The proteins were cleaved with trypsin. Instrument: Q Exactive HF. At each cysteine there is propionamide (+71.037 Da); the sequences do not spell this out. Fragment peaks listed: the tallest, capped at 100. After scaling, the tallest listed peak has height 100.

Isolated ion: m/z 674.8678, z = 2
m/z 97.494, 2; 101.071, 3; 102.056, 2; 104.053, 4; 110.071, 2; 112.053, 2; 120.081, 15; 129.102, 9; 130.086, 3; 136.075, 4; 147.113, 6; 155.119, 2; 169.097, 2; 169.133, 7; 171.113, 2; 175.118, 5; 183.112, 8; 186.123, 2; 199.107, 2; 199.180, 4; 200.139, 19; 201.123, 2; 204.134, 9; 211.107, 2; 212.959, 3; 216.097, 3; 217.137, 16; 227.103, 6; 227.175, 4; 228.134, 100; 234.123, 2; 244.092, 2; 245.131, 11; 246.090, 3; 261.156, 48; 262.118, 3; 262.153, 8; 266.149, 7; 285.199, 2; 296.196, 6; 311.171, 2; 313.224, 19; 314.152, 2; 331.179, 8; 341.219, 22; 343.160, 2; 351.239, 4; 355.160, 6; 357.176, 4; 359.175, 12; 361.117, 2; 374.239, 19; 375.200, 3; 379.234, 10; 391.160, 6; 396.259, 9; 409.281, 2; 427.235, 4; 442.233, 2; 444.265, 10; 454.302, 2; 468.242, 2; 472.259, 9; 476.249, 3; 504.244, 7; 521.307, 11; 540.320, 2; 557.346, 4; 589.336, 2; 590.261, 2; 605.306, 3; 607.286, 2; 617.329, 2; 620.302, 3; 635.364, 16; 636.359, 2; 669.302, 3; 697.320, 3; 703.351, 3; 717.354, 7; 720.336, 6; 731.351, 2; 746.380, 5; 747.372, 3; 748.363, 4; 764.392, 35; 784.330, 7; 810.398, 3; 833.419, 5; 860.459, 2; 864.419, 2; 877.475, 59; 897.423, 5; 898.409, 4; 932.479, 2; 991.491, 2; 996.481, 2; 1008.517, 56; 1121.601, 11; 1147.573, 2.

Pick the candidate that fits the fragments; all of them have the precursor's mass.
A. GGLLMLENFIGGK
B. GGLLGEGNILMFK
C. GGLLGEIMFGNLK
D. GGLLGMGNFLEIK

A

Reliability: high, 99%
Peaks accounted for:
102.056  imm. E
104.053  imm. M
120.081  imm. F
129.102  y_1-H2O
130.086  y_1-NH3
147.113  y_1
171.113  int GL
186.123  y_2-H2O
199.180  int LL-CO
200.139  a_3
204.134  y_2
216.097  int EN-CO
217.137  int LM-CO
227.175  int LL
228.134  b_3
234.123  int NF-CO
244.092  int EN
245.131  int LM
261.156  y_3
262.118  int NF
313.224  a_4
341.219  b_4
357.176  int LEN
374.239  y_4
375.200  int NFI
391.160  int ENF
444.265  a_5
472.259  b_5
504.244  int LENF
521.307  y_5
746.380  y_7-H2O
747.372  y_7-NH3
764.392  y_7
877.475  y_8
991.491  y_9-NH3
1008.517  y_9
1121.601  y_10
Probable second peptide in the scan: DMNLTLEPEIFPAATDSR (3+), giving y_1 175.118, y_2 262.153, b_3 361.117, y_6 620.302, y_7 717.354, y_8 864.419